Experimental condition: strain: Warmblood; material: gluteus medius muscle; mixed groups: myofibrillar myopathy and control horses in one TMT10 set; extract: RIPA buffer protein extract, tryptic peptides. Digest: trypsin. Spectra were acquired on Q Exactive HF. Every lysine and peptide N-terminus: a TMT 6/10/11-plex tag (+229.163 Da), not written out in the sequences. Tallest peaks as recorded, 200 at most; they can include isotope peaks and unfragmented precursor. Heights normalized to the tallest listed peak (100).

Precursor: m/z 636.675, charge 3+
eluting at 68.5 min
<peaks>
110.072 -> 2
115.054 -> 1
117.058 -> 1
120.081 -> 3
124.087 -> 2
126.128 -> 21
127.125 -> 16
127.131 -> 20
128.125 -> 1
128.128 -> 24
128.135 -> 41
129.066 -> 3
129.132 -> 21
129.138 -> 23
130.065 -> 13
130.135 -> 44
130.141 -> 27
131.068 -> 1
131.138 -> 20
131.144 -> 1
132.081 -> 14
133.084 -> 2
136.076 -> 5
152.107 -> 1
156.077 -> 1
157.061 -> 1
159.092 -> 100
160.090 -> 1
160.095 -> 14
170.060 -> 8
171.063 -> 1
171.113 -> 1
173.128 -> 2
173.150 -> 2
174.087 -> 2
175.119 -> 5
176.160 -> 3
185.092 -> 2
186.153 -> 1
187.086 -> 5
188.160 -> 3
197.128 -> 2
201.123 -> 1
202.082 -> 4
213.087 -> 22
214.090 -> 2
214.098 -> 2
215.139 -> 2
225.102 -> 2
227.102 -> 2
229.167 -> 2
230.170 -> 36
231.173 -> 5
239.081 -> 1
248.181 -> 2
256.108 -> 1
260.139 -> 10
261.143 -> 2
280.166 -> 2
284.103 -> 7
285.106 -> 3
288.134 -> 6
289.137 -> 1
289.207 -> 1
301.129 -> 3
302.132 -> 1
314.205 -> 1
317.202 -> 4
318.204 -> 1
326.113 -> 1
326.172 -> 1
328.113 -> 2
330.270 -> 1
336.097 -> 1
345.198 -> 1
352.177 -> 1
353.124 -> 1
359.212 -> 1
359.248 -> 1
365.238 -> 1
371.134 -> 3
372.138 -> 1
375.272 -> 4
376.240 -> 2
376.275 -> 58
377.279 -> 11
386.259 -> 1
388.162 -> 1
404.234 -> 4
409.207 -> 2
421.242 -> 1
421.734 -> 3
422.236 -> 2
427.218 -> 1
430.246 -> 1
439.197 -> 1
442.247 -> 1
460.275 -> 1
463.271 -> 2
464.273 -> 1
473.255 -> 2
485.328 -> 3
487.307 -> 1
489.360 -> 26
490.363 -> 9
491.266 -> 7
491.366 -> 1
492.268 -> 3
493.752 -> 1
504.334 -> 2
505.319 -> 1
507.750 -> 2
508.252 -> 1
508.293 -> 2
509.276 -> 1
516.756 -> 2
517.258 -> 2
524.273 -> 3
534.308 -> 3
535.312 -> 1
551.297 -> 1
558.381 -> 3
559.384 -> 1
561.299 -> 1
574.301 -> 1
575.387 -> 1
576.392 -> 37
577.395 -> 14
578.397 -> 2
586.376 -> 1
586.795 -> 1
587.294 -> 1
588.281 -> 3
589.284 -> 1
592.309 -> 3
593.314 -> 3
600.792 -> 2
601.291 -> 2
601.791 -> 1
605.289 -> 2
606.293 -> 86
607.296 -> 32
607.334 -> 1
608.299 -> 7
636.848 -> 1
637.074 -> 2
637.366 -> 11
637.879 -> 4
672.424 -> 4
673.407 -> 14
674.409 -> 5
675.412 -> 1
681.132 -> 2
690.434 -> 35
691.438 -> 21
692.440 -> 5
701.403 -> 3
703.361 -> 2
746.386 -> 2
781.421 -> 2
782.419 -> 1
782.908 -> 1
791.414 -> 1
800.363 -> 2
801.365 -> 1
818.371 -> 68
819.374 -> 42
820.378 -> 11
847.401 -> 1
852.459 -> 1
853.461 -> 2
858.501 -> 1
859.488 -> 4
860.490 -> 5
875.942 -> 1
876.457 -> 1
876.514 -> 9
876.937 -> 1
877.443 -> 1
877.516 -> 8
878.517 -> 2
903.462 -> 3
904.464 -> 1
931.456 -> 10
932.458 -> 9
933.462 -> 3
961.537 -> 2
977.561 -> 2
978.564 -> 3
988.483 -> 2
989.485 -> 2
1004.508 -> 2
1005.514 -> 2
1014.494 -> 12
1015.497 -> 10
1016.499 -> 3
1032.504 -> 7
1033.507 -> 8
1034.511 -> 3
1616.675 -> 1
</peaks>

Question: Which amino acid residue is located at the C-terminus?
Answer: Lysine, i.e. K.

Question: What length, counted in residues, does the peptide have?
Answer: 13 residues.

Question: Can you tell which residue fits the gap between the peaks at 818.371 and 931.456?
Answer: Delta = 113.085; match: leucine or isoleucine (L/I) (residue mass 113.084).

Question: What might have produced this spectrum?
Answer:
1) SSSDPDLTWNSLK - 99%

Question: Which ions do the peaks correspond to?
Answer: 159.092 = immonium W | 606.293 = b4 | 818.371 = b6 | 376.275 = y1 | 130.135 = reporter | 819.374 = b6 iso1 | 128.135 = reporter | 576.392 = y3 | 230.170 = tag ion | 690.434 = y4 | 607.296 = b4 iso1 | 130.141 = reporter | 489.360 = y2 | 128.128 = reporter | 129.138 = reporter | 213.087 = int. DP | 691.438 = y4 iso1 | 129.132 = reporter | 126.128 = reporter | 131.138 = reporter | 127.131 = reporter | 127.125 = reporter | 160.095 = immonium W iso1 | 577.395 = y3 iso1 | 673.407 = y4-NH3 | 1014.494 = b8-H2O | 820.378 = b6 iso2 | 377.279 = y1 iso1 | 1015.497 = b8-H2O iso1 | 931.456 = b7 | 260.139 = int. TW-CO | 932.458 = b7 iso1 | 876.514 = y5 | 490.363 = y2 iso1 | 1033.507 = b8 iso1 | 877.516 = y5 iso1 | 1032.504 = b8 | 608.299 = b4 iso2 | 491.266 = b3 | 288.134 = int. TW | 692.440 = y4 iso2 | 231.173 = tag ion iso1 | 674.409 = y4-NH3 iso1 | 404.234 = b2 | 859.488 = y5-NH3 | 317.202 = b1 | 672.424 = y4-H2O | 202.082 = int. NS | 558.381 = y3-H2O | 588.281 = b4-H2O | 978.564 = y6 iso1 | 1016.499 = b8-H2O iso2 | 492.268 = b3 iso1 | 933.462 = b7 iso2 | 301.129 = int. WN | 903.462 = a7 | 1034.511 = b8 iso2 | 977.561 = y6 | 214.090 = int. DP iso1 | 215.139 = int. LT | 1004.508 = a8 | 185.092 = int. DP-CO | 197.128 = int. LT-H2O | 800.363 = b6-H2O | 473.255 = b3-H2O | 578.397 = y3 iso2 | 261.143 = int. TW-CO iso1 | 463.271 = a3 | 1005.514 = a8 iso1 | 173.128 = int. SL-CO | 878.517 = y5 iso2 | 174.087 = int. NS-CO | 376.240 = a2 | 328.113 = int. DPD | 289.137 = int. TW iso1 | 904.464 = a7 iso1 | 559.384 = y3-H2O iso1 | 388.162 = int. WNS | 128.125 = reporter | 359.248 = y1-NH3 | 326.172 = int. PDL | 427.218 = int. PDLT | 289.207 = a1 | 801.365 = b6-H2O iso1 | 430.246 = y5-NH3(2+) | 131.144 = reporter | 589.284 = b4-H2O iso1 | 201.123 = int. SL | 491.366 = y2 iso2 | 302.132 = int. WN iso1 | 858.501 = y5-H2O | 318.204 = b1 iso1 | 675.412 = y4-NH3 iso2